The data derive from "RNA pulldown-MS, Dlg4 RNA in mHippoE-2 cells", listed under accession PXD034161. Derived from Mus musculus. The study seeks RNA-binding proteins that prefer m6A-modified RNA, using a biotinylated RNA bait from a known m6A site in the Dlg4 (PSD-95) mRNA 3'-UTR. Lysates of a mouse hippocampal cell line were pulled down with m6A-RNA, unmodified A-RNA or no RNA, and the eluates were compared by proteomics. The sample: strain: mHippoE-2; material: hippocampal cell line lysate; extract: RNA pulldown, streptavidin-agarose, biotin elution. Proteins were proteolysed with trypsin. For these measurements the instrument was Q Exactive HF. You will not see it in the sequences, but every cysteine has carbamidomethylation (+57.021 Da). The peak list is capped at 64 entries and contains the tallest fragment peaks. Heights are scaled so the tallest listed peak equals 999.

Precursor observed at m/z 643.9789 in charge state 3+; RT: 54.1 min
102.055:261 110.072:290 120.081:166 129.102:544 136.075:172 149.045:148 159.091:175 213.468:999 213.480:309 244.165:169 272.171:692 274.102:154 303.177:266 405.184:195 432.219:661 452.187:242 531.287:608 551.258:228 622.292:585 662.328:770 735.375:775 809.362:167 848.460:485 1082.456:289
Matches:
- EGHQVALLSGEM(+15.99)MVEQR (fairly confident, 95%)
Modified residues: oxidation on M12
Molecular formula: C79H132N24O28S2
Theoretical neutral mass: 1928.9084 Da
Precursor mass error: +3.3 ppm
Explained intensity: 64%
Bond coverage: 10 of 16
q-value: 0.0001
Measured neutral mass: 1928.915 Da
Annotated peaks:
  102.055 a1
  110.072 immonium H
  274.102 internal SGE
  303.177 y2
  405.184 y6++
  432.219 y3
  452.187 b4
  531.287 y4
  551.258 b5
  622.292 b6
  662.328 y5
  735.375 b7
  809.362 y6
  848.460 b8
  1082.456 y9